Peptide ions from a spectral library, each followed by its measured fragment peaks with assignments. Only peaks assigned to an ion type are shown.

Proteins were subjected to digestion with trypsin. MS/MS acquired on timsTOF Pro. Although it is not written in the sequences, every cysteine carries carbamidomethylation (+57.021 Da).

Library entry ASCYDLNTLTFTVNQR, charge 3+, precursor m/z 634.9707
1) mz[392.182] = 6 [int(YDL)]
2) mz[417.216] = 26 [y_3]
3) mz[424.221] = 6 [y_7-H2O^2]
4) mz[439.128] = 17 [int(CYD)]
5) mz[480.760] = 10 [y_8-H2O^2]
6) mz[516.290] = 19 [y_4]
7) mz[526.156] = 11 [int(SCYD)]
8) mz[531.294] = 12 [y_9-H2O^2]
9) mz[579.182] = 6 [b_5-H2O]
10) mz[597.195] = 26 [b_5]
11) mz[617.334] = 94 [y_5]
12) mz[682.284] = 5 [a_6]
13) mz[710.272] = 11 [b_6]
14) mz[746.393] = 6 [y_6-H2O]
15) mz[764.402] = 83 [y_6]
16) mz[824.320] = 11 [b_7]
17) mz[865.447] = 100 [y_7]
18) mz[907.346] = 10 [b_8-H2O]
19) mz[960.518] = 9 [y_8-H2O]
20) mz[978.529] = 18 [y_8]
Confidence: firm

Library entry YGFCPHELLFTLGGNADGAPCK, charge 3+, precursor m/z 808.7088
1) mz[404.193] = 42 [y_3]
2) mz[475.230] = 4 [y_4]
3) mz[528.189] = 9 [b_4]
4) mz[530.248] = 6 [y_11^2]
5) mz[530.748] = 7 [y_11^2 isotope]
6) mz[532.251] = 16 [y_5]
7) mz[559.259] = 10 [b_9^2]
8) mz[645.798] = 7 [y_13-NH3^2]
9) mz[647.280] = 23 [y_6]
10) mz[718.317] = 18 [y_7]
11) mz[739.856] = 8 [b_12^2]
12) mz[832.362] = 12 [y_8]
13) mz[889.379] = 28 [y_9]
14) mz[889.423] = 5 [b_16^2]
15) mz[929.371] = 6 [y_10-NH3]
16) mz[946.401] = 100 [y_10]
17) mz[976.435] = 6 [a_8]
18) mz[1004.430] = 9 [b_8]
19) mz[1059.489] = 24 [y_11]
20) mz[1089.515] = 8 [a_9]
21) mz[1117.511] = 29 [b_9]
22) mz[1160.525] = 14 [y_12]
23) mz[1236.581] = 13 [a_10]
24) mz[1264.581] = 4 [b_10]
25) mz[1307.614] = 4 [y_13]
26) mz[1347.614] = 48 [b_11-H2O]
27) mz[1365.627] = 40 [b_11]
28) mz[1460.696] = 8 [b_12-H2O]
29) mz[1535.740] = 12 [b_13]
30) mz[1706.784] = 4 [b_15]
Confidence: firm